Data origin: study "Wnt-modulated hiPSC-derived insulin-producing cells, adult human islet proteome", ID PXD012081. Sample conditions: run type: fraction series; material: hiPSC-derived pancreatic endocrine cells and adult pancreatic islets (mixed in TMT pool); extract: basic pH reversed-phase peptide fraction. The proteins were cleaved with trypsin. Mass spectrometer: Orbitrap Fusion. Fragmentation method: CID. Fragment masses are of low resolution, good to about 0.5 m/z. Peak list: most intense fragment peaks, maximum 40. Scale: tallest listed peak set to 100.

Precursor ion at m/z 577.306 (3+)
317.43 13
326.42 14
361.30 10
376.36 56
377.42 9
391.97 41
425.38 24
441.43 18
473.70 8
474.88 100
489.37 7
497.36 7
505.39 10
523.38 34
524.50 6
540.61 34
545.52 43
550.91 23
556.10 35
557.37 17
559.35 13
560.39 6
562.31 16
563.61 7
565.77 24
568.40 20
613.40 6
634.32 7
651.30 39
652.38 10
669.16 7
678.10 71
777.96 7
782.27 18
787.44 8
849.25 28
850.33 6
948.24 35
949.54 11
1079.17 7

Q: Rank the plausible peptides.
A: [TMT6plex]-ETNFQVMQM[Oxidation]K[TMT6plex] (prob. 0.99)

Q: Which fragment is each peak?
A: {"y1": 376.36, "y2": 523.38, "y3": 651.30, "y3++": 326.42, "y4": 782.27, "y4++": 391.97, "y5++": 441.43, "y6++": 505.39, "b4++": 361.30, "b5": 849.25, "b5++": 425.38, "b6": 948.24, "b6++": 474.88, "b7++": 540.61, "b9++": 678.10, "y3-NH3": 634.32, "y1 iso1": 377.42, "y2 iso1": 524.50, "y3 iso1": 652.38, "b5 iso1": 850.33}

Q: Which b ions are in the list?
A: b4, b5, b6, b7 and b9.